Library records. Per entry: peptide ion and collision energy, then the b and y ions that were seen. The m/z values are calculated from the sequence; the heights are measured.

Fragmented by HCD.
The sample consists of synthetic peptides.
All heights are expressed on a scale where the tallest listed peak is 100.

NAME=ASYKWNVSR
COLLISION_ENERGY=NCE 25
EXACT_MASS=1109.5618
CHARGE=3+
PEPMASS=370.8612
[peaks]
[159.076,15%] [b2]
[159.092,2%] [imm W]
[175.119,6%] [y1]
[262.151,22%] [y2]
[331.174,2%] [y5 2+]
[361.219,12%] [y3]
[395.222,45%] [y6 2+]
[468.732,2%] [b8 2+]
[475.262,23%] [y4]
[476.754,39%] [y7 2+]
[520.270,70%] [y8 2+]
[661.342,100%] [y5]
[750.357,4%] [b6]
[789.437,18%] [y6]

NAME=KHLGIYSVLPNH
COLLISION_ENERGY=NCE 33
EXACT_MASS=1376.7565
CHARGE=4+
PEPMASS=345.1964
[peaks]
[156.077,100%] [y1]
[184.090,7%] [y3 2+]
[240.632,1%] [y4 2+]
[266.161,5%] [b2]
[270.120,18%] [y2]
[275.179,1%] [b5 2+]
[290.166,1%] [y5 2+]
[356.711,1%] [b6 2+]
[367.172,41%] [y3]
[379.245,4%] [b3]
[400.227,2%] [b7 2+]
[417.228,1%] [y11 3+]
[436.267,4%] [b4]
[480.257,4%] [y4]
[549.351,6%] [b5]
[712.414,3%] [b6]
[799.446,7%] [b7]

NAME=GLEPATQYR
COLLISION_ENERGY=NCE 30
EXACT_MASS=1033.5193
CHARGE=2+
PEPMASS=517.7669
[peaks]
[171.113,42%] [b2]
[175.119,11%] [y1]
[300.155,8%] [b3]
[319.666,2%] [y5 2+]
[338.182,7%] [y2]
[368.193,61%] [y6 2+]
[397.208,2%] [b4]
[466.241,10%] [y3]
[567.289,23%] [y4]
[638.326,14%] [y5]
[735.378,100%] [y6]
[864.421,12%] [y7]

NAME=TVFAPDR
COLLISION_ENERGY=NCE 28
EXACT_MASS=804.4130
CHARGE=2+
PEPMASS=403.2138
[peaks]
[175.119,11%] [y1]
[201.123,25%] [b2]
[303.156,2%] [y5 2+]
[348.192,3%] [b3]
[387.199,15%] [y3]
[458.236,13%] [y4]
[605.304,100%] [y5]
[704.373,2%] [y6]

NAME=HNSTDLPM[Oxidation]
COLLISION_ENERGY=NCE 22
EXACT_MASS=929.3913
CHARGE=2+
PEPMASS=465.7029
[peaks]
[166.053,4%] [y1]
[252.109,2%] [b2]
[263.106,100%] [y2]
[334.654,1%] [b6 2+]
[339.141,1%] [b3]
[376.190,2%] [y3]
[383.180,5%] [b7 2+]
[440.189,1%] [b4]
[491.217,1%] [y4]
[555.216,8%] [b5]
[668.300,86%] [b6]
[679.297,1%] [y6]
[765.353,1%] [b7]

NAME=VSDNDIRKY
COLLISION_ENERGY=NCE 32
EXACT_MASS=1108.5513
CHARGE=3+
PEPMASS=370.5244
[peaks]
[182.081,18%] [y1]
[187.108,4%] [b2]
[290.184,15%] [y4 2+]
[310.176,12%] [y2]
[347.698,7%] [y5 2+]
[404.719,23%] [y6 2+]
[462.233,15%] [y7 2+]
[466.277,36%] [y3]
[505.749,20%] [y8 2+]
[579.361,100%] [y4]
[694.388,54%] [y5]
[808.431,48%] [y6]
[923.458,11%] [y7]

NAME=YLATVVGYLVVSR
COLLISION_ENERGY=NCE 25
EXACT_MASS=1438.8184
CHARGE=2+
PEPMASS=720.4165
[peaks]
[175.119,1%] [y1]
[262.151,7%] [y2]
[277.155,34%] [b2]
[348.192,15%] [b3]
[361.219,8%] [y3]
[446.766,1%] [y8 2+]
[449.239,12%] [b4]
[460.288,9%] [y4]
[496.300,2%] [y9 2+]
[548.308,15%] [b5]
[573.372,11%] [y5]
[582.343,2%] [y11 2+]
[638.885,1%] [y12 2+]
[647.376,7%] [b6]
[704.398,2%] [b7]
[736.435,16%] [y6]
[793.457,80%] [y7]
[867.461,1%] [b8]
[892.525,100%] [y8]
[980.545,1%] [b9]
[991.594,28%] [y9]
[1079.614,1%] [b10]
[1092.641,26%] [y10]
[1163.678,48%] [y11]
[1276.762,1%] [y12]

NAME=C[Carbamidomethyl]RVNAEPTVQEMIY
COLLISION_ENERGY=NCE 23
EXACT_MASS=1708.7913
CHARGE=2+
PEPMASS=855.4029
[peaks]
[182.081,2%] [y1]
[295.165,13%] [y2]
[317.139,1%] [b2]
[414.195,1%] [b7 2+]
[416.207,1%] [b3]
[426.206,2%] [y3]
[464.719,2%] [b8 2+]
[514.253,4%] [b9 2+]
[530.250,2%] [b4]
[578.282,18%] [b10 2+]
[601.287,6%] [b5]
[642.804,100%] [b11 2+]
[683.307,4%] [y5]
[708.324,30%] [b12 2+]
[730.330,45%] [b6]
[764.866,9%] [b13 2+]
[782.375,1%] [y6]
[827.383,1%] [b7]
[928.431,7%] [b8]
[980.476,7%] [y8]
[1027.499,30%] [b9]
[1109.518,1%] [y9]
[1155.557,10%] [b10]
[1284.600,14%] [b11]
[1415.641,19%] [b12]
[1528.725,1%] [b13]